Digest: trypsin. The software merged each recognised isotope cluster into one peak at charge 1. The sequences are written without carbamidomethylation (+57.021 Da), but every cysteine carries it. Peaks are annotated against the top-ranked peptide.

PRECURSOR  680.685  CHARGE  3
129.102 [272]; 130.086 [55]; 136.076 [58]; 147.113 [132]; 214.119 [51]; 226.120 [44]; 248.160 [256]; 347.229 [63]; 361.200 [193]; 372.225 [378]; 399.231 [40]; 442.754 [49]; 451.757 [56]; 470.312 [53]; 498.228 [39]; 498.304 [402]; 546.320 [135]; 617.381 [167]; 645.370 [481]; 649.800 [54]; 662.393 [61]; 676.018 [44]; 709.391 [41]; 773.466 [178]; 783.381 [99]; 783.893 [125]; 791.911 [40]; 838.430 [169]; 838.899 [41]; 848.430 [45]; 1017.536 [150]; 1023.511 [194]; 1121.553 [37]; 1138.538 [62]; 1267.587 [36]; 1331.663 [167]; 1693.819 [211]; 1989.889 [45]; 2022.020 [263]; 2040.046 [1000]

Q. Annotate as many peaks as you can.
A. 2040.046 precursor, 645.370 b(5), 498.304 b(4), 129.102 y(1)-H2O, 248.160 y(2), 1693.819 b(14), 1023.511 y(9), 773.466 b(6), 838.430 y(7), 1331.663 b(11), 617.381 a(5), 1017.536 b(8), 546.320 y(5), 147.113 y(1), 783.381 b(13)++, 347.229 y(3), 1138.538 y(10), 136.076 Y immonium, 451.757 b(7)++, 130.086 y(1)-NH3, 470.312 a(4), 442.754 b(7)-H2O++, 709.391 y(6), 838.899 b(14)-NH3++, 399.231 b(3), 1267.587 y(11)

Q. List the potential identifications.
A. RELVFKEDGQEYAQVTK 99%

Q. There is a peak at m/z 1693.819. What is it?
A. The annotation at m/z 1693.819 is b(14), which stands for the first 14 residues (RELVFKEDGQEYAQ), charge 1+.

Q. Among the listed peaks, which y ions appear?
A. y1, y2, y3, y5, y6, y7, y9, y10 and y11.

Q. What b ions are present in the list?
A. b3, b4, b5, b6, b7, b8, b11, b13 and b14.

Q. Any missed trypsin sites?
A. 2, on the C-terminal side of R1 and K6.